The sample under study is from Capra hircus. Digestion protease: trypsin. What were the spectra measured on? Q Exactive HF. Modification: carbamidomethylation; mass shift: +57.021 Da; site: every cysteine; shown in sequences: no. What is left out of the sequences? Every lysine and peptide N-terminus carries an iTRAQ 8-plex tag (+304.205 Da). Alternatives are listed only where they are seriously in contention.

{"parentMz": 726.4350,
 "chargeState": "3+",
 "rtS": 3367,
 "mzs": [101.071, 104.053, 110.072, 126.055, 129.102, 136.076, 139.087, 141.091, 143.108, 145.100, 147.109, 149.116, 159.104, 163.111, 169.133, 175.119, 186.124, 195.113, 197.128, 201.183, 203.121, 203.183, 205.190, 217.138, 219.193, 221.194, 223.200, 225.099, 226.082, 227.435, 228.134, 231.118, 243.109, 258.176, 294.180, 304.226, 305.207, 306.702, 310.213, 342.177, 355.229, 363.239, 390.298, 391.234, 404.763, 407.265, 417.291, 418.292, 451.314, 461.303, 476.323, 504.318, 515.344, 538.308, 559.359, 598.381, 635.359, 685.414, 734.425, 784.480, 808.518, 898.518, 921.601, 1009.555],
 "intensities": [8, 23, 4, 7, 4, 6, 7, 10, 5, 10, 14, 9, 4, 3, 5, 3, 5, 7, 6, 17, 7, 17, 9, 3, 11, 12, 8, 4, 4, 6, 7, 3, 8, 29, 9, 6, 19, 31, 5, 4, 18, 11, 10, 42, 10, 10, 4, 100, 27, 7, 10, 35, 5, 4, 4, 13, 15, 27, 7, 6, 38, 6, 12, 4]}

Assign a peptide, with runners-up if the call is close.
IPPPVIMVQNVSFK - 0.99

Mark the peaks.
101.071 imm. Q | 104.053 imm. M | 294.180 int(PPV) | 305.207 cleaved tag | 342.177 int(VQN) | 390.298 a1+ | 407.265 int(PPVI) | 418.292 b1+ | 451.314 y1+ | 515.344 b2+ | 598.381 y2+ | 685.414 y3+ | 784.480 y4+ | 808.518 b5+ | 898.518 y5+ | 921.601 b6+ | 1009.555 y6-NH3+